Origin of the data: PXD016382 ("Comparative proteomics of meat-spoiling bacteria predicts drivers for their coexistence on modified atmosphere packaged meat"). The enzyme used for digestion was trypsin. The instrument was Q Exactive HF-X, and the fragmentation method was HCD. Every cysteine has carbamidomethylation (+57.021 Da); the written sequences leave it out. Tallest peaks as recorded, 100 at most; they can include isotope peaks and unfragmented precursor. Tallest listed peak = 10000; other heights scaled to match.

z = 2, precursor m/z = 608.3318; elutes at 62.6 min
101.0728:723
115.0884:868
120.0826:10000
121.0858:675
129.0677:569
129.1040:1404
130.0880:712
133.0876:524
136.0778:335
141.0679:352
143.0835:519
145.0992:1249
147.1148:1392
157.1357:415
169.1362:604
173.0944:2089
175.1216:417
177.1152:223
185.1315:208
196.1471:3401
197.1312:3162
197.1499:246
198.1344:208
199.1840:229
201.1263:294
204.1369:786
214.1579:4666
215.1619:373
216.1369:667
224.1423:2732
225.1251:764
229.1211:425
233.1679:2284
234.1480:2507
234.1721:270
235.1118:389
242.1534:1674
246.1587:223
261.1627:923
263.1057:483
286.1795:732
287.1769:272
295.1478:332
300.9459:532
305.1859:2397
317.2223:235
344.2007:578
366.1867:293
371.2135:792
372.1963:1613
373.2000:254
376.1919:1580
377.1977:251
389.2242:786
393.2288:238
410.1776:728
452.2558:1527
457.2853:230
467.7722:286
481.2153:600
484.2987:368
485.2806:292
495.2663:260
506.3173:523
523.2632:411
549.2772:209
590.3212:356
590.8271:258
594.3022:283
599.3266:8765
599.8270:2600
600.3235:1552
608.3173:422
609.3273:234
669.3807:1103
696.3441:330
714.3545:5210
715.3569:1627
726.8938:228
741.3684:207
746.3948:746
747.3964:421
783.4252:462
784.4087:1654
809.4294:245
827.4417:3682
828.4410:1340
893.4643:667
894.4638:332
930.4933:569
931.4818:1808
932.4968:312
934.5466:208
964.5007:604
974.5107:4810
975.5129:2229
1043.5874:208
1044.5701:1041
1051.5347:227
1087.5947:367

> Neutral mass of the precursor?
1214.649 Da, calculated as (m/z − 1.00728) × 2.

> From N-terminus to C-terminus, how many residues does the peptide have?
Number of residues: 10.

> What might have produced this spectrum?
QLFLDFFASK, 99%

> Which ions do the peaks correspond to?
101.0728 -> a1; 120.0826 -> imm F; 121.0858 -> imm F+i; 129.1040 -> y1-H2O; 130.0880 -> y1-NH3; 147.1148 -> y1; 201.1263 -> internal LD-CO; 214.1579 -> a2; 215.1619 -> a2+i; 216.1369 -> y2-H2O; 224.1423 -> b2-H2O; 225.1251 -> b2-NH3; 229.1211 -> internal LD; 233.1679 -> internal LF-CO; 234.1480 -> y2; 234.1721 -> internal LF-CO+i; 235.1118 -> internal DF-CO; 242.1534 -> b2; 261.1627 -> internal LF; 263.1057 -> internal DF; 287.1769 -> y3-H2O; 295.1478 -> internal FF; 305.1859 -> y3; 366.1867 -> internal FFA; 371.2135 -> b3-H2O; 372.1963 -> b3-NH3; 373.2000 -> b3-NH3+i; 376.1919 -> internal FLD; 377.1977 -> internal FLD+i; 389.2242 -> b3; 410.1776 -> internal DFF; 452.2558 -> y4; 481.2153 -> internal DFFA; 484.2987 -> b4-H2O; 485.2806 -> b4-NH3; 523.2632 -> internal FLDF; 599.3266 -> y5; 696.3441 -> y6-H2O; 714.3545 -> y6; 715.3569 -> y6+i; 746.3948 -> b6-H2O; 747.3964 -> b6-H2O+i; 809.4294 -> y7-H2O; 827.4417 -> y7; 828.4410 -> y7+i; 893.4643 -> b7-H2O; 894.4638 -> b7-H2O+i; 964.5007 -> b8-H2O; 974.5107 -> y8; 975.5129 -> y8+i; 1051.5347 -> b9-H2O; 1087.5947 -> y9

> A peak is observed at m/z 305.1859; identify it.
What appears at m/z 305.1859 is y3, namely the last 3 residues (ASK), charge 1+.

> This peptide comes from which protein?
Alanine--tRNA ligase (alaS, A0AAW8RDL1, Carnobacterium divergens), residues 11 to 20.

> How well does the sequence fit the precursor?
Theoretical m/z = 608.3241, thus error = +12.7 ppm.

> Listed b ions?
b2 and b3.